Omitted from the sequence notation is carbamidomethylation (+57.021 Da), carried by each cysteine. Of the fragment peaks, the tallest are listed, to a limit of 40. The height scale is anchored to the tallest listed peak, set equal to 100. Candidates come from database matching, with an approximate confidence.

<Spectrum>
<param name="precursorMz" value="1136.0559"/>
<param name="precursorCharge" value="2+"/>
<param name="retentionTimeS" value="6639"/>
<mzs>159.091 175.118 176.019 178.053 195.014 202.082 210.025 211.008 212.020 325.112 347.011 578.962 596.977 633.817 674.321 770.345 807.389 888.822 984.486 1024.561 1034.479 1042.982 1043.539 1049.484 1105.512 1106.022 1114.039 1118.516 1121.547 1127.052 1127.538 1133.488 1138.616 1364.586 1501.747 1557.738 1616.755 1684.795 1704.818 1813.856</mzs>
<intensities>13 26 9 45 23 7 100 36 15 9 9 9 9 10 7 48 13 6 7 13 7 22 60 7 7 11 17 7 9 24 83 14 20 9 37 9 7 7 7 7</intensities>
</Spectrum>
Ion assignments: {"y(1)": 175.118, "b(6)": 770.345, "y(8)": 1024.561, "parent-18^2": 1127.052, "parent-17^2": 1127.538, "b(9)": 1133.488, "y(9)": 1138.616, "y(12)": 1501.747, "y(13)": 1616.755, "b(14)": 1684.795}
Likeliest peptide: FTYRSDSFENPVLQQHFR
Posterior probability: 0.90
Competing matches: none
Formula: C103H147N29O30
Calculated mass: 2270.0869 Da
Mass error: +4.6 ppm
Bonds covered: 6 of 17
Neutral mass: 2270.097 Da

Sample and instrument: The study covers Homo sapiens and Mus musculus. Protein digestion was performed with trypsin. Instrument = Q Exactive.